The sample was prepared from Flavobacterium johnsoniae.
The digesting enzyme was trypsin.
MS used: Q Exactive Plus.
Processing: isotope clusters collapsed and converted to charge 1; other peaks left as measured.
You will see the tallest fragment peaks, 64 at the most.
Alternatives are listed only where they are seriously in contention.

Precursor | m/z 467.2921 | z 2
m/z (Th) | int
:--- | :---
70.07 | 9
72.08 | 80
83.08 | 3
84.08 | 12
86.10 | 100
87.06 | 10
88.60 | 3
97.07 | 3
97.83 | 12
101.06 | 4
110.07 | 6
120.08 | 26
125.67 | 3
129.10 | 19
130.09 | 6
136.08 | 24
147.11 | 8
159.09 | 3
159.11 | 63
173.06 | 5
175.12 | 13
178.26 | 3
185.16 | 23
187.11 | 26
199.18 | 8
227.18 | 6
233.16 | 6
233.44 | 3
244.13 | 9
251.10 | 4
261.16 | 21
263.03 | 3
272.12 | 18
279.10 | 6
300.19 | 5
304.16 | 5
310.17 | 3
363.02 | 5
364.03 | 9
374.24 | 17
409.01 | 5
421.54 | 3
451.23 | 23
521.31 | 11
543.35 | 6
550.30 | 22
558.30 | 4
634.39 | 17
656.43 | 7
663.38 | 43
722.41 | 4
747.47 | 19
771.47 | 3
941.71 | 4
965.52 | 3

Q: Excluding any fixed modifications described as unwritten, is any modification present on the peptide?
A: No reportable modification.

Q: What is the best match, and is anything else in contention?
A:
1. SVILFINK (very strong, 99%)

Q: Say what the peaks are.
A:
mz,ion
86.10,imm L/I
72.08,imm V
159.11,a2
120.08,imm F
187.11,b2
261.16,y2
747.47,y6
129.10,y1-H2O
634.39,y5
374.24,y3
84.08,imm K-NH3
521.31,y4
87.06,imm N
244.13,y2-NH3
199.18,int IL-CO
147.11,y1
227.18,int IL
130.09,y1-NH3
300.19,b3

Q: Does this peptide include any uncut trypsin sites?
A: No.

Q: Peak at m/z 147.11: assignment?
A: The peak at m/z 147.11 is assigned to y1, which represents the last residue (K), charge 1+.

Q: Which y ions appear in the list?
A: y1, y2, y3, y4, y5 and y6.